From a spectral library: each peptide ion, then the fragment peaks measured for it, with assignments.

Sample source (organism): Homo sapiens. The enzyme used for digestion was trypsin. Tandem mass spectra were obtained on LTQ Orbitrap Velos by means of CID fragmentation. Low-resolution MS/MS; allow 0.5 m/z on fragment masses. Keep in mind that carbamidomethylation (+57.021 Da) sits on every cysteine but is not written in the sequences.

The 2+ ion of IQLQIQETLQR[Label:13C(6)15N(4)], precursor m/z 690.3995
<peaks>
#1 peak 225.08 7 b2-NH3+
#2 peak 242.13 29 b2+
#3 peak 313.33 7
#4 peak 353.25 11
#5 peak 354.26 4
#6 peak 355.25 15 b3+
#7 peak 370.22 5
#8 peak 426.34 13 y3+
#9 peak 465.58 5
#10 peak 466.32 10 b4-NH3+
#11 peak 468.30 6
#12 peak 482.28 6
#13 peak 483.24 17 b4+
#14 peak 484.24 5 b4+ 13C
#15 peak 503.38 5
#16 peak 504.33 5
#17 peak 527.23 32 y4+
#18 peak 528.26 6 y4+ 13C
#19 peak 534.31 5
#20 peak 551.32 5
#21 peak 561.29 8
#22 peak 568.31 4 a5+
#23 peak 569.53 7
#24 peak 575.28 7
#25 peak 578.27 6 b5-H2O+
#26 peak 579.35 8 b5-NH3+
#27 peak 580.41 6
#28 peak 596.28 16 b5+
#29 peak 597.40 12
#30 peak 613.13 5
#31 peak 617.01 6
#32 peak 619.50 5
#33 peak 624.63 11
#34 peak 625.37 10
#35 peak 631.51 6
#36 peak 632.52 7
#37 peak 634.36 8
#38 peak 637.68 15
#39 peak 638.36 13 y5-H2O+
#40 peak 640.56 6
#41 peak 641.53 5
#42 peak 652.05 10
#43 peak 654.75 37
#44 peak 655.41 42
#45 peak 656.29 51 y5+
#46 peak 657.45 10 y5+ 13C
#47 peak 658.86 6
#48 peak 659.64 5
#49 peak 661.34 5
#50 peak 662.86 5
#51 peak 663.72 6
#52 peak 704.33 6
#53 peak 707.43 6 b6-NH3+
#54 peak 721.24 5
#55 peak 724.50 6 b6+
#56 peak 726.77 5
#57 peak 747.48 8
#58 peak 756.31 5
#59 peak 764.44 9
#60 peak 765.40 7
#61 peak 766.42 10 y6-H2O+
#62 peak 767.37 12 y6-NH3+
#63 peak 768.49 5 y6-NH3+ 13C
#64 peak 775.09 6
#65 peak 781.64 7
#66 peak 783.37 15
#67 peak 784.37 100 y6+
#68 peak 785.41 35 y6+ 13C
#69 peak 792.36 5
#70 peak 817.42 7
#71 peak 830.14 5
#72 peak 836.30 7
#73 peak 839.61 6
#74 peak 842.57 6
#75 peak 852.56 8
#76 peak 853.49 12 b7+
#77 peak 856.61 7
#78 peak 896.78 18
#79 peak 897.46 80 y7+
#80 peak 898.59 24 y7+ 13C
#81 peak 918.48 8
#82 peak 919.50 7
#83 peak 920.58 7
#84 peak 955.54 5
#85 peak 966.51 10
#86 peak 977.58 5
#87 peak 1008.50 6 y8-NH3+
#88 peak 1024.49 8
#89 peak 1025.49 53 y8+
#90 peak 1026.58 20 y8+ 13C
#91 peak 1031.48 5
#92 peak 1033.50 6
#93 peak 1067.56 7 b9+
#94 peak 1068.61 5 b9+ 13C
#95 peak 1120.55 5 y9-H2O+
#96 peak 1121.54 8 y9-NH3+
#97 peak 1122.55 5 y9-NH3+ 13C
#98 peak 1137.61 15
#99 peak 1138.57 85 y9+
#100 peak 1139.58 52 y9+ 13C
</peaks>
Confidence in the match: 99%

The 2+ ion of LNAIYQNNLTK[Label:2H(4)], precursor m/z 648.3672
<peaks>
#1 peak 211.10 3 b2-NH3+
#2 peak 228.08 16 b2+
#3 peak 252.19 4 y2+
#4 peak 281.24 3
#5 peak 282.18 5 b3-NH3+
#6 peak 299.19 30 b3+
#7 peak 300.28 5
#8 peak 367.27 17
#9 peak 384.27 8 a4+
#10 peak 395.25 4 b4-NH3+
#11 peak 412.22 9 b4+
#12 peak 443.19 3
#13 peak 444.85 5
#14 peak 446.03 3
#15 peak 462.23 5 y4-NH3+
#16 peak 479.18 5 y4+
#17 peak 485.15 4
#18 peak 531.18 4
#19 peak 534.39 4
#20 peak 536.12 9
#21 peak 547.20 8
#22 peak 548.29 7
#23 peak 558.27 5 b5-NH3+
#24 peak 566.36 3
#25 peak 569.35 4
#26 peak 572.38 5
#27 peak 573.93 4
#28 peak 574.97 7
#29 peak 583.49 4
#30 peak 588.40 5
#31 peak 589.24 4
#32 peak 590.30 4
#33 peak 591.60 4
#34 peak 592.45 3
#35 peak 593.30 21 y5+
#36 peak 594.29 13
#37 peak 595.60 16
#38 peak 596.24 27
#39 peak 597.46 6
#40 peak 598.50 7
#41 peak 602.29 5
#42 peak 604.32 6
#43 peak 606.23 6
#44 peak 607.43 10
#45 peak 608.32 7
#46 peak 609.50 4
#47 peak 612.32 6
#48 peak 613.47 44
#49 peak 614.38 4
#50 peak 617.94 10
#51 peak 619.11 5
#52 peak 620.39 5
#53 peak 621.40 6
#54 peak 622.45 5
#55 peak 686.38 4 b6-NH3+
#56 peak 698.37 5
#57 peak 703.29 6
#58 peak 704.30 8 y6-NH3+
#59 peak 705.38 4 y6-NH3+ 13C
#60 peak 706.29 4
#61 peak 719.12 3
#62 peak 720.24 6
#63 peak 721.35 32 y6+
#64 peak 722.34 13 y6+ 13C
#65 peak 723.54 7
#66 peak 735.20 7
#67 peak 753.63 4
#68 peak 762.49 4
#69 peak 763.61 3
#70 peak 770.61 5
#71 peak 771.38 4
#72 peak 776.50 6
#73 peak 777.30 5
#74 peak 791.49 4
#75 peak 800.35 4 b7-NH3+
#76 peak 814.71 5
#77 peak 818.53 5
#78 peak 830.41 7
#79 peak 832.47 4
#80 peak 849.35 5
#81 peak 851.48 4
#82 peak 853.45 5
#83 peak 855.85 9
#84 peak 866.35 3
#85 peak 867.38 10 y7-NH3+
#86 peak 868.45 4 y7-NH3+ 13C
#87 peak 883.38 6
#88 peak 884.39 100 y7+
#89 peak 885.37 66 y7+ 13C
#90 peak 886.39 23
#91 peak 889.47 4
#92 peak 898.11 11
#93 peak 905.84 3
#94 peak 924.55 4
#95 peak 997.43 22 y8+
#96 peak 998.42 18
#97 peak 999.43 6
#98 peak 1068.42 22 y9+
#99 peak 1069.44 18 y9+ 13C
#100 peak 1070.42 8
</peaks>
Confidence in the match: 99%

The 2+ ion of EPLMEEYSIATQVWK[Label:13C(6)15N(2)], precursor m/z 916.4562
<peaks>
#1 peak 341.24 17 y2+
#2 peak 377.24 19
#3 peak 390.19 11
#4 peak 440.33 15 y3+
#5 peak 503.17 15
#6 peak 551.33 10
#7 peak 568.16 20 y4+
#8 peak 572.35 9
#9 peak 581.16 12
#10 peak 582.26 17 b5-H2O+
#11 peak 586.20 11
#12 peak 616.41 10
#13 peak 669.33 45 y5+
#14 peak 670.31 13 y5+ 13C
#15 peak 710.58 15
#16 peak 711.32 25
#17 peak 712.26 21
#18 peak 723.41 10
#19 peak 736.47 11
#20 peak 738.40 10
#21 peak 740.39 94 y6+
#22 peak 741.46 30 y6+ 13C
#23 peak 745.44 10
#24 peak 769.84 11
#25 peak 780.60 11
#26 peak 824.53 11
#27 peak 835.45 10 y7-H2O+
#28 peak 837.45 13
#29 peak 841.50 24
#30 peak 845.14 12
#31 peak 852.45 16
#32 peak 853.46 58 y7+
#33 peak 854.55 36 y7+ 13C
#34 peak 856.98 16
#35 peak 867.31 12
#36 peak 868.18 11
#37 peak 874.42 18
#38 peak 875.46 22
#39 peak 878.22 9
#40 peak 879.22 11
#41 peak 881.06 11
#42 peak 881.88 24
#43 peak 884.56 17
#44 peak 885.65 14
#45 peak 886.81 18
#46 peak 887.46 11
#47 peak 889.62 12
#48 peak 936.57 14
#49 peak 940.47 93 y8+
#50 peak 941.57 47 y8+ 13C
#51 peak 942.49 13
#52 peak 943.40 15
#53 peak 944.38 19
#54 peak 962.65 13
#55 peak 970.14 26
#56 peak 996.43 11
#57 peak 1009.38 9
#58 peak 1027.36 57
#59 peak 1028.40 14
#60 peak 1029.56 12
#61 peak 1045.79 11
#62 peak 1052.31 10
#63 peak 1055.84 10
#64 peak 1056.47 19
#65 peak 1057.47 21
#66 peak 1059.80 11
#67 peak 1061.71 9
#68 peak 1074.31 12 b9-H2O+
#69 peak 1075.43 13
#70 peak 1076.43 10
#71 peak 1077.56 10
#72 peak 1080.46 10
#73 peak 1085.52 14 y9-H2O+
#74 peak 1086.56 10 y9-H2O+ 13C
#75 peak 1099.58 10
#76 peak 1103.48 100 y9+
#77 peak 1104.50 58 y9+ 13C
#78 peak 1105.42 14
#79 peak 1125.54 9
#80 peak 1126.55 19
#81 peak 1145.31 17
#82 peak 1146.49 26
#83 peak 1147.52 10
#84 peak 1150.25 12
#85 peak 1191.68 10
#86 peak 1232.52 69 y10+
#87 peak 1233.53 54 y10+ 13C
#88 peak 1239.10 12
#89 peak 1246.36 12
#90 peak 1262.23 15
#91 peak 1321.08 11
#92 peak 1361.56 39 y11+
#93 peak 1362.60 29 y11+ 13C
#94 peak 1363.65 15
#95 peak 1473.62 19 b13-H2O+
#96 peak 1474.64 14
#97 peak 1475.60 11
#98 peak 1492.58 19 y12+
#99 peak 1493.74 11 y12+ 13C
#100 peak 1659.72 11 b14-H2O+
</peaks>
Confidence in the match: 99%

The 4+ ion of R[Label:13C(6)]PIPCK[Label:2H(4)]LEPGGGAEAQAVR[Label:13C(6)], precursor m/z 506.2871
<peaks>
#1 peak 231.14 12
#2 peak 260.24 16 b2+
#3 peak 268.18 16
#4 peak 280.30 16 y2+
#5 peak 282.12 26
#6 peak 283.13 39
#7 peak 284.17 32
#8 peak 291.18 13
#9 peak 295.64 13
#10 peak 336.65 15
#11 peak 343.24 29
#12 peak 344.26 30
#13 peak 351.33 41 y3+
#14 peak 367.75 15
#15 peak 371.62 21
#16 peak 382.26 14
#17 peak 387.37 14
#18 peak 388.23 17
#19 peak 389.13 16
#20 peak 390.19 20
#21 peak 393.43 17
#22 peak 401.06 30
#23 peak 402.00 40
#24 peak 403.02 22
#25 peak 407.32 12
#26 peak 414.21 16
#27 peak 415.03 13
#28 peak 416.18 18
#29 peak 417.17 31
#30 peak 418.07 32
#31 peak 419.18 23
#32 peak 424.07 25
#33 peak 431.08 14
#34 peak 432.15 12
#35 peak 433.30 35
#36 peak 434.30 16
#37 peak 435.38 27
#38 peak 437.29 15
#39 peak 439.03 16
#40 peak 442.45 16
#41 peak 443.28 16
#42 peak 444.14 13
#43 peak 445.19 19
#44 peak 446.46 18
#45 peak 447.21 22
#46 peak 448.26 43
#47 peak 449.27 20
#48 peak 451.29 12
#49 peak 453.56 21
#50 peak 454.33 13
#51 peak 459.50 12
#52 peak 460.23 25
#53 peak 461.30 24
#54 peak 461.99 19
#55 peak 462.96 24
#56 peak 464.79 19
#57 peak 467.43 14
#58 peak 469.22 23
#59 peak 470.27 18
#60 peak 471.22 100
#61 peak 472.28 32
#62 peak 473.34 12
#63 peak 474.47 22
#64 peak 476.06 47
#65 peak 477.10 16
#66 peak 477.95 22
#67 peak 479.31 78 y4+
#68 peak 480.26 16 y4+ 13C
#69 peak 522.96 15
#70 peak 524.06 12
#71 peak 547.24 15
#72 peak 550.25 49 y5+
#73 peak 551.12 12 y5+ 13C
#74 peak 557.99 17
#75 peak 563.21 24
#76 peak 574.44 18 y12++
#77 peak 581.60 35
#78 peak 588.17 12
#79 peak 607.34 18
#80 peak 608.53 19 b11++
#81 peak 614.43 13
#82 peak 636.62 71
#83 peak 637.36 56 b12++
#84 peak 638.40 25
#85 peak 650.18 84
#86 peak 651.23 28
#87 peak 663.41 13
#88 peak 671.49 17
#89 peak 672.67 66 b13++
#90 peak 673.52 14
#91 peak 676.35 16
#92 peak 679.23 31 y6+
#93 peak 721.37 38
#94 peak 722.37 15
#95 peak 736.67 72
#96 peak 737.35 32 b14++
#97 peak 763.31 73
#98 peak 764.33 30
#99 peak 766.29 21
#100 peak 776.42 13
</peaks>
Confidence in the match: 99%